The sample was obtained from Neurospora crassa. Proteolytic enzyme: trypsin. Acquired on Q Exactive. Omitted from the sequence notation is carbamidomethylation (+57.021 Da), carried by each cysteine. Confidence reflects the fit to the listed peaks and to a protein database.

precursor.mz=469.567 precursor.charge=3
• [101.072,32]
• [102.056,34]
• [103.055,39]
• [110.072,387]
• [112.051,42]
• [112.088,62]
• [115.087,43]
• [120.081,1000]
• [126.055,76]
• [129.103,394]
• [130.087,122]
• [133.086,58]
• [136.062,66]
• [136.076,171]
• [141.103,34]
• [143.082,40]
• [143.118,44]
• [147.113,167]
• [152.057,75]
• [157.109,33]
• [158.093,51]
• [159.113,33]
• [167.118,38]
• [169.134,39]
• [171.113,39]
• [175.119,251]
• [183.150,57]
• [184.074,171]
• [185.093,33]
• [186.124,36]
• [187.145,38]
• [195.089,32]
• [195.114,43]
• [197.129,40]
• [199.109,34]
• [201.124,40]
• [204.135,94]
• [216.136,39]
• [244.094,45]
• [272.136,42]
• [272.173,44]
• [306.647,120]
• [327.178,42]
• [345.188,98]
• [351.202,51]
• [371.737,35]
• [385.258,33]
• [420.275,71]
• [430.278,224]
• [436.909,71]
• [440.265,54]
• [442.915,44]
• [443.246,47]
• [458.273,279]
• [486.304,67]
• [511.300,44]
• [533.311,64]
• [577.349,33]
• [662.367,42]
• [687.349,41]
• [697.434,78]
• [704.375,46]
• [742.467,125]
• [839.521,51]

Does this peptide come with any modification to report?
Yes, this peptide has phosphorylation on S9.

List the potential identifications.
RTSLFGNLS[+79.9663]FGK
Reliability: firm

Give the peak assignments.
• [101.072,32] [?]
• [102.056,34] [?]
• [103.055,39] [?]
• [110.072,387] [?]
• [112.051,42] [?]
• [112.088,62] [immonium R-NH3]
• [115.087,43] [?]
• [120.081,1000] [immonium F]
• [126.055,76] [?]
• [129.103,394] [y1-H2O]
• [130.087,122] [y1-NH3]
• [133.086,58] [?]
• [136.062,66] [?]
• [136.076,171] [?]
• [141.103,34] [?]
• [143.082,40] [?]
• [143.118,44] [?]
• [147.113,167] [y1]
• [152.057,75] [?]
• [157.109,33] [?]
• [158.093,51] [?]
• [159.113,33] [?]
• [167.118,38] [?]
• [169.134,39] [?]
• [171.113,39] [?]
• [175.119,251] [?]
• [183.150,57] [?]
• [184.074,171] [?]
• [185.093,33] [?]
• [186.124,36] [y2-H2O]
• [187.145,38] [?]
• [195.089,32] [?]
• [195.114,43] [?]
• [197.129,40] [?]
• [199.109,34] [?]
• [201.124,40] [?]
• [204.135,94] [y2]
• [216.136,39] [?]
• [244.094,45] [?]
• [272.136,42] [?]
• [272.173,44] [?]
• [306.647,120] [?]
• [327.178,42] [b3-H2O]
• [345.188,98] [b3]
• [351.202,51] [y3]
• [371.737,35] [?]
• [385.258,33] [?]
• [420.275,71] [?]
• [430.278,224] [a4]
• [436.909,71] [parent-H3PO4+++]
• [440.265,54] [b4-H2O]
• [442.915,44] [?]
• [443.246,47] [?]
• [458.273,279] [b4]
• [486.304,67] [?]
• [511.300,44] [?]
• [533.311,64] [y5-H3PO4]
• [577.349,33] [?]
• [662.367,42] [b6]
• [687.349,41] [?]
• [697.434,78] [?]
• [704.375,46] [y7-H3PO4]
• [742.467,125] [?]
• [839.521,51] [?]

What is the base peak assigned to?
What appears at m/z 120.081 is immonium F, namely the immonium ion of phenylalanine.